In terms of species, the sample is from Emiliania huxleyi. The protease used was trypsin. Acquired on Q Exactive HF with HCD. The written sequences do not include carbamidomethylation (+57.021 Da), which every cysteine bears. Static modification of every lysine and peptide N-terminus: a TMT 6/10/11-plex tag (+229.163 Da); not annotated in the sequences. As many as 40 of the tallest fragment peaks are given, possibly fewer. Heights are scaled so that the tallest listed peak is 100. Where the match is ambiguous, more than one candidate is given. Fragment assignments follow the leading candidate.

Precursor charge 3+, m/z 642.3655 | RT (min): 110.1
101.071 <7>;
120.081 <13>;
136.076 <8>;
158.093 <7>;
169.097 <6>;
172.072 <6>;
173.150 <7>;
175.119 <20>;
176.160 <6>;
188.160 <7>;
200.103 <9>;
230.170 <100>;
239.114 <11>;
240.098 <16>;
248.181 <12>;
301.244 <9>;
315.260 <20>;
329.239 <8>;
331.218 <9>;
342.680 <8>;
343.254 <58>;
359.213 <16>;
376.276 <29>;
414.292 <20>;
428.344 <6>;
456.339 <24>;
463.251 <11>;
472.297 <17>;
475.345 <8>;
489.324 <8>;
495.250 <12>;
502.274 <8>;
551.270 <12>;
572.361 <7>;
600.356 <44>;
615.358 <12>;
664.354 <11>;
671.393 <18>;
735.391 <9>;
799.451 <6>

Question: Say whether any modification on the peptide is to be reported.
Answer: None to report.

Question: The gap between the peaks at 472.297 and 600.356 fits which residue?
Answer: It works out to 128.059, which fits glutamine (Q) (residue mass 128.059).

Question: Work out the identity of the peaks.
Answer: 230.170 = whole tag; 600.356 = b3; 175.119 = y1; 671.393 = b4; 472.297 = b2; 359.213 = b1; 615.358 = y5; 331.218 = a1; 502.274 = y4; 101.071 = Q immonium; 572.361 = a3; 158.093 = y1-17; 799.451 = b5

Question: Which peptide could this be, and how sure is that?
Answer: ELQAQQQAALLQQAR
Confidence: firm